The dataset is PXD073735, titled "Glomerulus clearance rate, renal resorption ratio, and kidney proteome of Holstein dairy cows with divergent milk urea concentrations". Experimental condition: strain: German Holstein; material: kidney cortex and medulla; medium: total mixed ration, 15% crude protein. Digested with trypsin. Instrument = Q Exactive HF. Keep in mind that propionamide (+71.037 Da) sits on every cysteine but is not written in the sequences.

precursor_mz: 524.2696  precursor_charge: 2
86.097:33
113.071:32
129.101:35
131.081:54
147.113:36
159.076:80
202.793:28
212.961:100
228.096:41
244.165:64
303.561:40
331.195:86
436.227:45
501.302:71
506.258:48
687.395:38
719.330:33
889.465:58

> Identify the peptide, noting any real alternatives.
ASSDSVAVSPK [almost certain, 99%]

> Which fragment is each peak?
147.113 = y1 | 244.165 = y2 | 331.195 = y3 | 501.302 = y5 | 687.395 = y7 | 889.465 = y9 | 159.076 = b2 | 129.101 = y1-H2O | 436.227 = y9-H2O++ | 228.096 = b3-H2O | 131.081 = a2

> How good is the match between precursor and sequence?
That is an error of +0.2 ppm, since the calculated m/z is 524.2695.

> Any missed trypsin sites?
None present.